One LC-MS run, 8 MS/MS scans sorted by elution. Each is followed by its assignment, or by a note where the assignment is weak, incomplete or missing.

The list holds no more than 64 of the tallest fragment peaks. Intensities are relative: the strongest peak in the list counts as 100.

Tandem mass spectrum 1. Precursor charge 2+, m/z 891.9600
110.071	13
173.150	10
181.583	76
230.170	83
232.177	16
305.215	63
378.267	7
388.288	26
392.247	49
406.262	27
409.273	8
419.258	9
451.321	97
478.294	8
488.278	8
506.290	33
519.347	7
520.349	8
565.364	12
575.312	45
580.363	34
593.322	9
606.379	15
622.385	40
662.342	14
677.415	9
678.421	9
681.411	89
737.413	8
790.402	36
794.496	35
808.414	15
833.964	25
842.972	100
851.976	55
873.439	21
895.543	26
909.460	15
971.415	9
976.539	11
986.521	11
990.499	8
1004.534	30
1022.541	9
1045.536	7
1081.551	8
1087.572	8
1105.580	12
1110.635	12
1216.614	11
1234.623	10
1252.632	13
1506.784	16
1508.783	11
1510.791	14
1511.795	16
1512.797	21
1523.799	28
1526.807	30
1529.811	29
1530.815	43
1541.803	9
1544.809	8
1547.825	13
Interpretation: [TMTpro]-SNS[Phospho]SQTITEK[TMTpro] 60% / [TMTpro]-SNSS[Phospho]QTITEK[TMTpro] 35%
The site of the modification is ambiguous.
Observed mass: 1781.905 Da
Assigned peaks for the leading candidate:
305.22 → cleaved tag
392.25 → b(1)
451.32 → y(1)
478.29 → a(2)
488.28 → b(2)-H2O
506.29 → b(2)
575.31 → b(3)-H3PO4
580.36 → y(2)
662.34 → b(4)-H3PO4
681.41 → y(3)
790.40 → b(5)-H3PO4
794.50 → y(4)
842.97 → prec-H3PO4²⁺
895.54 → y(5)
971.42 → b(6)-H2O
1004.53 → b(7)-H3PO4
1105.58 → b(8)-H3PO4
1110.64 → y(7)
1234.62 → b(9)-H3PO4

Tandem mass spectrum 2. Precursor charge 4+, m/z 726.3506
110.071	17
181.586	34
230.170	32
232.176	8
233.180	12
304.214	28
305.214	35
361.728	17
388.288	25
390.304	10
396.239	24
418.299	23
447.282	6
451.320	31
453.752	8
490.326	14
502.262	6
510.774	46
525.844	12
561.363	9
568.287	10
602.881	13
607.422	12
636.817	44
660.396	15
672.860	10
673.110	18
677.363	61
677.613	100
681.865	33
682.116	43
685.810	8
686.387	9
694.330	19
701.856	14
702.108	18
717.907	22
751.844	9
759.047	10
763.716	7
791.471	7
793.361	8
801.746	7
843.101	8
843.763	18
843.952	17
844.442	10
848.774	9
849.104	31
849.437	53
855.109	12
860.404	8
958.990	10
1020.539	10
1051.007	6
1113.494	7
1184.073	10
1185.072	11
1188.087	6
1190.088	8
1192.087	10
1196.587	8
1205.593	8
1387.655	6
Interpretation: [TMTpro]-IK[TMTpro]EAAT[Phospho]DDHDNDS[Phospho]DRK[TMTpro] 99%
Molecular formula: C96[13C]21H193N27[15N]6O47P2 | Observed mass: 2901.373 Da
Assigned peaks:
110.07 → imm. H
304.21 → y(2)²⁺
305.21 → cleaved tag
361.73 → y(3)²⁺
390.30 → a(1)
396.24 → y(4)-H3PO4²⁺
418.30 → b(1)
451.32 → y(1)
453.75 → y(5)-H3PO4²⁺
490.33 → b(3)²⁺
510.77 → y(6)-H3PO4²⁺
525.84 → b(4)²⁺
561.36 → b(5)²⁺
568.29 → y(7)-H3PO4²⁺
602.88 → b(6)-H3PO4²⁺
607.42 → y(2)
636.82 → y(8)-H3PO4²⁺
660.40 → b(7)-H3PO4²⁺
685.81 → y(8)²⁺
694.33 → y(9)-H3PO4²⁺
701.86 → prec-H3PO4⁴⁺
702.11 → prec-H3PO4⁴⁺ 13C
717.91 → b(8)-H3PO4²⁺
751.84 → y(10)-H3PO4²⁺
791.47 → y(4)-H3PO4
843.95 → b(10)-H3PO4²⁺
1020.54 → y(6)-H3PO4
1387.66 → y(9)-H3PO4

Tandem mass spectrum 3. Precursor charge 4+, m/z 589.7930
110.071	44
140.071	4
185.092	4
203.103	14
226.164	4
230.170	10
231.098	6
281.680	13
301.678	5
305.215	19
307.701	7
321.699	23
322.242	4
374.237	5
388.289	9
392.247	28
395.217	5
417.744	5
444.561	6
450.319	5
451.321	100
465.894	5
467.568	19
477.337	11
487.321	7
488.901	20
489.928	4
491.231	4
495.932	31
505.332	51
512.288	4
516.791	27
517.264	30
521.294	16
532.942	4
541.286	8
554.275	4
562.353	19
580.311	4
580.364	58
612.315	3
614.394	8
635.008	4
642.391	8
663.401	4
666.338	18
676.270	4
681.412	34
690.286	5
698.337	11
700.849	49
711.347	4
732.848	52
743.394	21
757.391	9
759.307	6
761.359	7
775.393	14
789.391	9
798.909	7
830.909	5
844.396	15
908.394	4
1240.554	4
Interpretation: [TMTpro]-SLHM[Oxidation]YRDGDS[Phospho]ITEK[TMTpro] 99%
Molecular formula: C85[13C]14H161N22[15N]4O35PS | Observed mass: 2355.143 Da
Assigned peaks:
110.07 → imm. H
203.10 → internal TE-CO
226.16 → y(1)²⁺
231.10 → internal TE
281.68 → y(2)-H2O²⁺
305.22 → cleaved tag
321.70 → b(3)²⁺
392.25 → b(1)
395.22 → b(4)²⁺
451.32 → y(1)
465.89 → b(9)³⁺
477.34 → a(2)
487.32 → b(2)-H2O
505.33 → b(2)
562.35 → y(2)-H2O
580.36 → y(2)
612.32 → b(7)²⁺
614.39 → a(3)
642.39 → b(3)
663.40 → y(3)-H2O
681.41 → y(3)
698.34 → b(9)²⁺
732.85 → b(10)-H3PO4²⁺
789.39 → b(11)-H3PO4²⁺

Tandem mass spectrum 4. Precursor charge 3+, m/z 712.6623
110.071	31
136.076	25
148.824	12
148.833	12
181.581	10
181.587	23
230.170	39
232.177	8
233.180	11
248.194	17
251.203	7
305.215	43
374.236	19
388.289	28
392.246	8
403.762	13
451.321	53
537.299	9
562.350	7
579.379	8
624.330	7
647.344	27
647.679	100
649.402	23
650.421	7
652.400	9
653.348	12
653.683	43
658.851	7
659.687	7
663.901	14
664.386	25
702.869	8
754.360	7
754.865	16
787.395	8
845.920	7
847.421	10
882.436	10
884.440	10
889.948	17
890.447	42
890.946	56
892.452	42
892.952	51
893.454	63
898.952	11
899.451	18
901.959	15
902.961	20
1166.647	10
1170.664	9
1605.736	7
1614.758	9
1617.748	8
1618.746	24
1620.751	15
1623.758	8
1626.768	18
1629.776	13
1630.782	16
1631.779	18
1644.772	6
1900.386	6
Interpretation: [TMTpro]-SYS[Phospho]YYS[Phospho]DRAQK[TMTpro] 80% / [TMTpro]-SYS[Phospho]YY[Phospho]SDRAQK[TMTpro] 5%
The site of the modification is ambiguous.
Observed mass: 2134.965 Da
Assigned peaks for the leading candidate:
136.08 → imm. Y
305.22 → cleaved tag
392.25 → b(1)
403.76 → y(4)²⁺
451.32 → y(1)
537.30 → b(2)-H2O
562.35 → y(2)-NH3
579.38 → y(2)
624.33 → b(3)-H3PO4
650.42 → y(3)
658.85 → y(8)-H3PO4²⁺
787.40 → b(4)-H3PO4

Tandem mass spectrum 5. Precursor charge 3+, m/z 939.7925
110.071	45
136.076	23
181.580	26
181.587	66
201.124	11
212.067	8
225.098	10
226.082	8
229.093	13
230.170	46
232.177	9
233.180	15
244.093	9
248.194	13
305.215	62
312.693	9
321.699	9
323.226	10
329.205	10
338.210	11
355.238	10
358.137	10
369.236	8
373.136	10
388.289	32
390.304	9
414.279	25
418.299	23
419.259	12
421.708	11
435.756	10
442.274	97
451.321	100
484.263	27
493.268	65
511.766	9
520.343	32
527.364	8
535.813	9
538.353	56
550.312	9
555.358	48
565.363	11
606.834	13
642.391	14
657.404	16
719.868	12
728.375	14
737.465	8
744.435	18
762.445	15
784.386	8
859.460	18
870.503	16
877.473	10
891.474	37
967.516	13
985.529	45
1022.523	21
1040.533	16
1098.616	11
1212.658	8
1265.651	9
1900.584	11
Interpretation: [TMTpro]-HISLDDINNEEIYDS[Phospho]HSK[TMTpro] 60% / [TMTpro]-HISLDDINNEEIYDSHS[Phospho]K[TMTpro] 35%
The site of the modification is ambiguous.
Observed mass: 2816.356 Da
Assigned peaks for the leading candidate:
110.07 → imm. H
136.08 → imm. Y
201.12 → internal IS
225.10 → internal HS
226.08 → internal NE-H2O
229.09 → internal NN
244.09 → internal NE
305.22 → cleaved tag
312.69 → b(3)-H2O²⁺
321.70 → b(3)²⁺
329.21 → y(3)-H2O²⁺
338.21 → y(3)²⁺
358.14 → internal NNE
369.24 → b(4)-H2O²⁺
373.14 → internal NEE
414.28 → a(1)
421.71 → y(4)²⁺
435.76 → b(5)²⁺
442.27 → b(1)
451.32 → y(1)
484.26 → b(6)-H2O²⁺
493.27 → b(6)²⁺
511.77 → y(6)-H3PO4²⁺
520.34 → y(2)-H2O
527.36 → a(2)
538.35 → y(2)
555.36 → b(2)
606.83 → b(8)²⁺
642.39 → b(3)
657.40 → y(3)-H2O
719.87 → b(10)-NH3²⁺
728.38 → b(10)²⁺
737.47 → b(4)-H2O
744.44 → y(4)-H3PO4
784.39 → b(11)-NH3²⁺
859.46 → y(5)-H3PO4
870.50 → b(5)
967.52 → b(6)-H2O
985.53 → b(6)
1022.52 → y(6)-H3PO4
1098.62 → b(7)
1212.66 → b(8)

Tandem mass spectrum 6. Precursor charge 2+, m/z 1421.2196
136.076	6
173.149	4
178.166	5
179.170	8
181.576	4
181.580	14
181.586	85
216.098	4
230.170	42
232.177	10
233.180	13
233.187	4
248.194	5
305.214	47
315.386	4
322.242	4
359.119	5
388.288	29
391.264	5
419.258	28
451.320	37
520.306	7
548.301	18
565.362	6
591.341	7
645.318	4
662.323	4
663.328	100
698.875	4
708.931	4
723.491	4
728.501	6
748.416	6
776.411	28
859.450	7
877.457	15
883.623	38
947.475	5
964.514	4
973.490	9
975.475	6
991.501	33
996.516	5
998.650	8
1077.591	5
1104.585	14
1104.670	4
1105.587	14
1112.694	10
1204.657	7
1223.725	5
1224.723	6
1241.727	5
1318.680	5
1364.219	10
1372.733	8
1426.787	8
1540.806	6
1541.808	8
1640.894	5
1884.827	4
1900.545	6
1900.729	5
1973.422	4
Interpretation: [TMTpro]-NEDITNLVDS[Phospho]DENDK[TMTpro]K[TMTpro] 99%
Molecular formula: C98[13C]21H197N24[15N]6O46P | Observed mass: 2840.425 Da
Assigned peaks:
216.10 → internal TN
305.21 → cleaved tag
359.12 → internal DEN
391.26 → a(1)
419.26 → b(1)
451.32 → y(1)
520.31 → a(2)
548.30 → b(2)
645.32 → b(3)-H2O
663.33 → b(3)
748.42 → a(4)
776.41 → b(4)
859.45 → b(5)-H2O
877.46 → b(5)
883.62 → y(2)
973.49 → b(6)-H2O
991.50 → b(6)
998.65 → y(3)
1104.59 → b(7)
1105.59 → b(7) 13C
1112.69 → y(4)
1223.73 → y(5)-H2O
1224.72 → y(5)-H2O 13C
1241.73 → y(5)
1318.68 → b(9)
1540.81 → y(8)-H3PO4
1541.81 → y(8)-H3PO4 13C

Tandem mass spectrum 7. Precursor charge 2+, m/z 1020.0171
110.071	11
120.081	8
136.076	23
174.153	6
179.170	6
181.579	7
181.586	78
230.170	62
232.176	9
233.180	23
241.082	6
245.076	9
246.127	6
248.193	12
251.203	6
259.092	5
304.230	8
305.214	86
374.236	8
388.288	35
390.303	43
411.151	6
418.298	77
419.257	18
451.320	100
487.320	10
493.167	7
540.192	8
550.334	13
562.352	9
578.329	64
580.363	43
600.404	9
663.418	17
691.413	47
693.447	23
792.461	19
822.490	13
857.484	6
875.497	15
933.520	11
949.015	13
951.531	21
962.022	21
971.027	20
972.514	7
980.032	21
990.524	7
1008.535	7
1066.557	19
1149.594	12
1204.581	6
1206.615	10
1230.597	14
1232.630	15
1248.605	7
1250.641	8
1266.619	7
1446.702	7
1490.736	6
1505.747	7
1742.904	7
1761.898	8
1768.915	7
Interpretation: [TMTpro]-IC[Carbamidomethyl]ITT[Phospho]DEEIEK[TMTpro] 99%
Molecular formula: C72[13C]14H146N15[15N]4O32PS | Observed mass: 2038.020 Da
Assigned peaks:
241.08 → internal EE-H2O
245.08 → internal DE
259.09 → internal EE
305.21 → cleaved tag
390.30 → a(1)
418.30 → b(1)
451.32 → y(1)
550.33 → a(2)
562.35 → y(2)-H2O
578.33 → b(2)
580.36 → y(2)
663.42 → a(3)
691.41 → b(3)
693.45 → y(3)
792.46 → b(4)
822.49 → y(4)
875.50 → b(5)-H3PO4
933.52 → y(5)-H2O
951.53 → y(5)
971.03 → prec-H3PO4²⁺
990.52 → b(6)-H3PO4
1066.56 → y(6)
1149.59 → y(7)-H3PO4
1248.61 → b(8)-H3PO4
1250.64 → y(8)-H3PO4
1490.74 → b(10)-H3PO4

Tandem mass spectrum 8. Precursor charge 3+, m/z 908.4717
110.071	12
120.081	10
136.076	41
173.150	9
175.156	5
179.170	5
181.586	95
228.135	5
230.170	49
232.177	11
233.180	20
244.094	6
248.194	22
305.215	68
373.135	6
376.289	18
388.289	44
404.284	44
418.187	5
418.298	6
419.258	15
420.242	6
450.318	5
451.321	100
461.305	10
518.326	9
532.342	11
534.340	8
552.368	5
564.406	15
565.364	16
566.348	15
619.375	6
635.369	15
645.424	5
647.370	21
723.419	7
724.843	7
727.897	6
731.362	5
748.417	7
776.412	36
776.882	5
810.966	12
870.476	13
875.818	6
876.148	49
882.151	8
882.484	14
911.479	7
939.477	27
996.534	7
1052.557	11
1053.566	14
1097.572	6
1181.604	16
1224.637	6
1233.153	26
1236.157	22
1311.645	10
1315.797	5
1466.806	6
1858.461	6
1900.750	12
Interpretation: [TMTpro]-VNEEYIEETFK[TMTpro]S[Phospho]DK[TMTpro] 99%
Molecular formula: C100[13C]21H191N20[15N]6O41P | Observed mass: 2722.393 Da
Assigned peaks:
120.08 → imm. F
136.08 → imm. Y
305.22 → cleaved tag
373.14 → internal NEE
376.29 → a(1)
404.28 → b(1)
451.32 → y(1)
518.33 → b(2)
534.34 → y(4)-H3PO4²⁺
566.35 → y(2)
619.38 → a(3)
635.37 → y(3)-H3PO4
647.37 → b(3)
748.42 → a(4)
776.41 → b(4)
875.82 → prec-H3PO4³⁺
911.48 → a(5)
939.48 → b(5)
1052.56 → b(6)
1053.57 → b(6) 13C
1181.60 → b(7)
1315.80 → y(6)-H3PO4

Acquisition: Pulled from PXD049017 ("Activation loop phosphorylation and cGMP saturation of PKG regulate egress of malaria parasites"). The specimen is from Plasmodium falciparum 3D7. The study examines how stimulation loop phosphorylation (T695) and cGMP binding regulate the Plasmodium falciparum cGMP-dependent protein kinase PKG during egress. Schizonts from a PKG-GFP control line and rapamycin-treated T695A and T695E mutant lines were synchronised with compound 2, released for 15 minutes, and profiled by TMTpro 18-plex phosphoproteomics. All conditions are mixed in each run. The sample: strain: 3D7; material: schizonts; treatment: compound 2 for 2 h then washout for 15 min; extract: phosphopeptides (SMOAC TiO2 and Fe-NTA), high pH reversed-phase fraction; tmt mix: PKG-GFP control, pkg T695A and pkg T695E lines (rapamycin treated), 3 biological x 2 technical replicates; fraction: 4. The sample was digested using trypsin. How were the spectra acquired? On Orbitrap Eclipse, using HCD.